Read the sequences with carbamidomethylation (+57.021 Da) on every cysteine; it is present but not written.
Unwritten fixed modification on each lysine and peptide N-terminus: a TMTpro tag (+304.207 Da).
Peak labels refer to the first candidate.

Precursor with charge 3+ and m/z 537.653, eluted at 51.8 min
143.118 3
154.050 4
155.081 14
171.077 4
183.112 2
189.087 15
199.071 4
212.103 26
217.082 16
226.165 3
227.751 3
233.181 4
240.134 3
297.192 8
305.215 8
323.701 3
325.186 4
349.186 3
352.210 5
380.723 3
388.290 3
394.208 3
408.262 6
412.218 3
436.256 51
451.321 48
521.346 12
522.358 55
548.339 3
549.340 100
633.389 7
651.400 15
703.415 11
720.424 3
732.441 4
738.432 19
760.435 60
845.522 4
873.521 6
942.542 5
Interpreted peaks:
451.321	y1 +K
226.165	y1²⁺
522.358	y2 +A
651.400	y3 +E
738.432	y4 +S
436.256	b1 +M
549.340	b2 +I
703.415	b4 +PG
760.435	b5 +G
873.521	b6 +L
633.389	y3-H2O
720.424	y4-H2O
942.542	b7-H2O
408.262	a1
521.346	a2
732.441	a5
845.522	a6
155.081	int(PG)
189.087	int(SE-CO)
199.071	int(SE-H2O)
212.103	int(PGG)
217.082	int(SE)
325.186	int(IPGG)
412.218	int(PGGLS)
305.215	intact tag
First choice: MIPGGLSEAK, probability 0.99
Mods: only the fixed ones | Formula: C59[13C]14H125N13[15N]4O20S | Share of listed intensity explained: 90% | Cleavages seen: 8 of 9 | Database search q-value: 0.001 | Protein match: Cystatin-A (CSTA, P01040) | Location: 1-10 | Measured neutral mass: 1609.937 Da

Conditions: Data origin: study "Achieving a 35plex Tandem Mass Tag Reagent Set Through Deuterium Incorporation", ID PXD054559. Taxon: Homo sapiens. Sample conditions: material: cells. Peptides were produced with trypsin as the protease. Fragment ions were generated by HCD.